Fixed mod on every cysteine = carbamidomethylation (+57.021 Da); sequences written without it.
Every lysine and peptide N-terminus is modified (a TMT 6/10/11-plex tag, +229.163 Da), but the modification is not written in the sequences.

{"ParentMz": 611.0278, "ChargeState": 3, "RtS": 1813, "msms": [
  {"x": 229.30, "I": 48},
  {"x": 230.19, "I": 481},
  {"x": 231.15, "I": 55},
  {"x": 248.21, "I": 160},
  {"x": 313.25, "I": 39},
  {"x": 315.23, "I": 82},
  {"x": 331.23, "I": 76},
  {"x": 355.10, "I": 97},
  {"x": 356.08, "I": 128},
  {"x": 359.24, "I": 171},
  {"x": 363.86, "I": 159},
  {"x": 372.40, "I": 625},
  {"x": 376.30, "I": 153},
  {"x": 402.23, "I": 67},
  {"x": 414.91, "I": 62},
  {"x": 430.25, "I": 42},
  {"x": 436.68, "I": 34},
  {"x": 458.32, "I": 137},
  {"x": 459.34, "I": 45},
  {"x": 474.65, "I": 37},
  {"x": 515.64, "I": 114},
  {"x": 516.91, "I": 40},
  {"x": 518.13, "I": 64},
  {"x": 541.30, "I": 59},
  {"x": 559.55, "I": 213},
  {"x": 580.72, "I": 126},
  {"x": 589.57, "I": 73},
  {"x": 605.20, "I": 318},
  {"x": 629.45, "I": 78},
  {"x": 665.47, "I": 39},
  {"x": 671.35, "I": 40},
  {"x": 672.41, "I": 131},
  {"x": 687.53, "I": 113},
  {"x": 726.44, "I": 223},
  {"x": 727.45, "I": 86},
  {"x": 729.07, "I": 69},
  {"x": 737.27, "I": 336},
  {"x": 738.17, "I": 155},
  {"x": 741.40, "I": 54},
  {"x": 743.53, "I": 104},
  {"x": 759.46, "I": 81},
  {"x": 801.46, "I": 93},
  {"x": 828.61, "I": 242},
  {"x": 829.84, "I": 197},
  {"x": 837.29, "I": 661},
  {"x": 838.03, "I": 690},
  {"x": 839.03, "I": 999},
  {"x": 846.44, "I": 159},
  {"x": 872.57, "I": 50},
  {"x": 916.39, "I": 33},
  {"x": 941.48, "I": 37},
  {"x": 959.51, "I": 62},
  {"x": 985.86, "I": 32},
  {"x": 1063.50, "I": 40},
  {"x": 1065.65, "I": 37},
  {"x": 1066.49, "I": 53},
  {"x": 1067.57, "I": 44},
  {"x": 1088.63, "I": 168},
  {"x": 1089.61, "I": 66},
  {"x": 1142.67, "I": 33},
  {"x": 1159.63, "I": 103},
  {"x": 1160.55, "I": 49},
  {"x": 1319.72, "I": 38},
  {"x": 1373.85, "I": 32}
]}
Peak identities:
mz,ion
372.40,y4 2+
737.27,y11 2+
605.20,prec-H2O 3+
726.44,y4-NH3
359.24,b1
1088.63,b8
846.44,b6
376.30,y1
458.32,b2
672.41,b4
580.72,y8 2+
687.53,y10 2+
743.53,y4
1159.63,y8
727.45,y4-NH3 isotope
759.46,b5
629.45,y3-NH3
331.23,a1
1089.61,b8 isotope
414.91,b6-H2O 2+
959.51,b7
541.30,b3-H2O
741.40,b5-H2O
872.57,y5
1160.55,y8 isotope
459.34,b2 isotope
430.25,a2
941.48,b7-H2O
1142.67,y8-NH3
1373.85,y10
Peptide candidates:
1. EVTISSLEPNRK - 0.99
Precursor error: -0.0 ppm
Intensity explained: 41%
Observed mass: 1830.062 Da
Stretches of unproven order: T3-I4, P9-R11

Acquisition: Material from Mus musculus was analysed. The proteins had been digested by trypsin. The spectra were recorded on Orbitrap Eclipse. Expect fragment mass errors of up to 0.5 m/z.